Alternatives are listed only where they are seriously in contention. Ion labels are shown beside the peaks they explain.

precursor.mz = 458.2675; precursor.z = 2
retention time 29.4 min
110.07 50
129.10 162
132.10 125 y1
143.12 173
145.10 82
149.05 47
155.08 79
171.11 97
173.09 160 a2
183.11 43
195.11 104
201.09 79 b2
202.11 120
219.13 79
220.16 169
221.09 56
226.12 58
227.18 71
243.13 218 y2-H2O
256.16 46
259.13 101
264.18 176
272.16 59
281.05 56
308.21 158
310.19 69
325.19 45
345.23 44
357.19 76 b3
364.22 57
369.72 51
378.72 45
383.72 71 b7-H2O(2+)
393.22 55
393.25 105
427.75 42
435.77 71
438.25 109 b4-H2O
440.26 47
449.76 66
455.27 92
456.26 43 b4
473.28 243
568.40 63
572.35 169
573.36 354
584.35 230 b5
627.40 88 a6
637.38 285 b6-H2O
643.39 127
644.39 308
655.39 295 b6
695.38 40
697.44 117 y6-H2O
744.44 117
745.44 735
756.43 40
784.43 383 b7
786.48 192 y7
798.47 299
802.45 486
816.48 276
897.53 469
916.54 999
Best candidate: EARVKAEL
Estimated confidence: secure
Next best: none
Mods: none | Monoisotopic mass: 914.5185 Da | Taxon: Homo sapiens | Residues the ladder does not order: none
Likely also present: VATAVQRVA, 2+, precursor 457.78. Ions: b2 171.11, b3 272.16, y3 345.23, y4 473.28, y5 572.35, y6 643.39, y7 744.44

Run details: Species sampled: Homo sapiens. Conditions of this sample: material: primary tumor tissue (colon); clinical group: colorectal signet ring cell carcinoma; extract: HLA class I peptides (W6/32 immunoprecipitation). Digestion: none; peptides measured without protease treatment. Analysis was carried out on Orbitrap Ascend.